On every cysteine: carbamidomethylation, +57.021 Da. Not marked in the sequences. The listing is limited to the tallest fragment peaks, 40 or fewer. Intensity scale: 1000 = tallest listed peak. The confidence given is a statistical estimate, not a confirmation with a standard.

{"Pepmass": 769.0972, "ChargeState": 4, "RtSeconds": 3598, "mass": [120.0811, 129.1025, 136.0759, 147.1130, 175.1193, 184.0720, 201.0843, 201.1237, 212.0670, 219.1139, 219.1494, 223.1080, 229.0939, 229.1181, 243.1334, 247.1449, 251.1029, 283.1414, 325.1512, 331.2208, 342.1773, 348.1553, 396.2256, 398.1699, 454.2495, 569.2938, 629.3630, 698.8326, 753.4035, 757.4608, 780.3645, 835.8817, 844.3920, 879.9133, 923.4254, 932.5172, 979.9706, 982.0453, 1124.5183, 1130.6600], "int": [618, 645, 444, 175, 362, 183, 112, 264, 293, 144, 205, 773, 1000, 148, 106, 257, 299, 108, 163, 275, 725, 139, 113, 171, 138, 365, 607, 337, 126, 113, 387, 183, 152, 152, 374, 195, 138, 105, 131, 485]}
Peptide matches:
1. SYFAEVESSDISAQYGSDTEHPLNDRR [99%]
Mass error: -3.3 ppm
Backbone bonds with an ion: 13 of 26
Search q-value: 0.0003
Taxon: Treponema denticola
Neutral mass: 3072.360 Da
Residues the ladder does not order: S1-Y2, A4-E7, S8-D10, G16-D18, T19-E20, H21-D25
Peak assignments: y1 175.1193; y2 331.2208; y7(2+) 454.2495; y9(2+) 569.2938; y12(2+) 698.8326; y13(2+) 780.3645; y14(2+) 844.3920; y15(2+) 879.9133; y16(2+) 923.4254; y17(2+) 979.9706; y20(2+) 1124.5183; b2 251.1029; b3 398.1699; y6-17 753.4035; y14-17(2+) 835.8817; a2 223.1080; IS internal 201.1237; FA internal 219.1139; EV internal 229.1181; FAE internal 348.1553; Imm-F 120.0811; Imm-Y 136.0759

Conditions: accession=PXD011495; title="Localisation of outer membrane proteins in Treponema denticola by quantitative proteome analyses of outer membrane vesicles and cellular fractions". Sample from Treponema denticola ATCC 35405. Digest: trypsin. Precursors were fragmented using HCD; instrument: Q Exactive.